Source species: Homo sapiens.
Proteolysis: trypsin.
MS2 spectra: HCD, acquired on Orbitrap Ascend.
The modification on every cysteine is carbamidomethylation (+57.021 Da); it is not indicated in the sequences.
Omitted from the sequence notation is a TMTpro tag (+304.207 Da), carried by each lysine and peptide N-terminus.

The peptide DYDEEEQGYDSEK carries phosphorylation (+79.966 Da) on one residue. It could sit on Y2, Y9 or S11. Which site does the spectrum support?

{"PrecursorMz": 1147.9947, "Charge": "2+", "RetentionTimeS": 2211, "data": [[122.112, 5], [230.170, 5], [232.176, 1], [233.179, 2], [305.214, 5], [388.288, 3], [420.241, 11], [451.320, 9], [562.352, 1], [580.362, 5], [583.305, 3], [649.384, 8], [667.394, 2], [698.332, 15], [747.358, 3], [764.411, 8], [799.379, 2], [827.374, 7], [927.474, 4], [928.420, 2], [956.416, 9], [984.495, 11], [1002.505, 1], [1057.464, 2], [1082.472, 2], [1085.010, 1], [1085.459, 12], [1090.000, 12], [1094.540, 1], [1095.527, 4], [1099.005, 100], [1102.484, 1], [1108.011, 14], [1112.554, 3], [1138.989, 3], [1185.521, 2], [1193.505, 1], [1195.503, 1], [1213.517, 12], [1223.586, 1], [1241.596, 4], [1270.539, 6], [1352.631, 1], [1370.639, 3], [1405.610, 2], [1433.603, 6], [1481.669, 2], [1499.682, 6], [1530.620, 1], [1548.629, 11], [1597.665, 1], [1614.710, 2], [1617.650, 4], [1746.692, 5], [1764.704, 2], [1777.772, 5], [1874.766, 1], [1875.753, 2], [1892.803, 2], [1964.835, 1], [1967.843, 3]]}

y3 at 747.358, b9 at 1433.603 and b10 at 1548.629: consistent with S11, not with Y9. For b3 at 698.332, b6 at 1085.459 and b7 at 1213.517, S11 gives a match and placement on Y2 gives none. DYDEEEQGYDS(ph)EK, modified at S11.

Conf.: 99%
Peaks accounted for: whole tag at 305.214, b1 at 420.241, y1 at 451.320, y2-H2O at 562.352, y2 at 580.362, b2 at 583.305, y3-H3PO4 at 649.384, b3 at 698.332, y3 at 747.358, y4-H3PO4 at 764.411, a4 at 799.379, b4 at 827.374, y5-H3PO4 at 927.474, a5 at 928.420, b5 at 956.416, y6-H3PO4 at 984.495, a6 at 1057.464, y6 at 1082.472, b6 at 1085.459, precursor-H3PO4 2+ at 1099.005, y7-H3PO4 at 1112.554, precursor-H2O 2+ at 1138.989, a7 at 1185.521, y7-NH3 at 1193.505, b7-H2O at 1195.503, b7 at 1213.517, y8-H3PO4 at 1241.596, b8 at 1270.539, y9-H3PO4 at 1370.639, a9 at 1405.610, b9 at 1433.603, y10-H3PO4 at 1499.682, b10-H2O at 1530.620, b10 at 1548.629, y10 at 1597.665, y11-H3PO4 at 1614.710, b11-H3PO4 at 1617.650, b12-H3PO4 at 1746.692, y12-H3PO4 at 1777.772, y12 at 1875.753